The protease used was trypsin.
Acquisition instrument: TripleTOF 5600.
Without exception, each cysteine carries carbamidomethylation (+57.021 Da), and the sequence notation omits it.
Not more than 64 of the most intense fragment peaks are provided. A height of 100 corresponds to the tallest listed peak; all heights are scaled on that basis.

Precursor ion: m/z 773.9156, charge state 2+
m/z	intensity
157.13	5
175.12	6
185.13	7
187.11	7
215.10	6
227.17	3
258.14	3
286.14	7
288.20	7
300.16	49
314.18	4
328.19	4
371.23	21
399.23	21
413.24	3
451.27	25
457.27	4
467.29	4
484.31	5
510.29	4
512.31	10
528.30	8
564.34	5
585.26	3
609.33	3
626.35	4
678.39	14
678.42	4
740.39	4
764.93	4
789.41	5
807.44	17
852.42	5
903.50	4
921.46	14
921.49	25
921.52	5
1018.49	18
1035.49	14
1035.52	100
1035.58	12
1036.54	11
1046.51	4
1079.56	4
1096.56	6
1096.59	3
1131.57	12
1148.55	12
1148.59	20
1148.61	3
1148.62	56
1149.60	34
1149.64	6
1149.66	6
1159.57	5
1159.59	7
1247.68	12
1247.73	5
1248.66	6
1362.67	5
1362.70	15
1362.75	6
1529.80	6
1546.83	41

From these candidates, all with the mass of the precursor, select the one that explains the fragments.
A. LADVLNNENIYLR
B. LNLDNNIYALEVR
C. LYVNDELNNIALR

Choice A (LADVLNNENIYLR).

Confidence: 99%
Assignments:
* 175.12 = y1
* 288.20 = y2
* 451.27 = y3
* 564.34 = y4
* 678.39 = y5
* 807.44 = y6
* 921.49 = y7
* 1035.52 = y8
* 1148.61 = y9
* 1247.68 = y10
* 1362.70 = y11
* 185.13 = b2
* 300.16 = b3
* 399.23 = b4
* 512.31 = b5
* 626.35 = b6
* 740.39 = b7
* 1096.56 = b10
* 1018.49 = y8-NH3
* 1131.57 = y9-NH3
* 609.33 = b6-NH3
* 852.42 = b8-NH3
* 157.13 = a2
* 371.23 = a4
* 484.31 = a5
* 1546.83 = prec
* 187.11 = int DV-CO
* 215.10 = int DV
* 286.14 = int ADV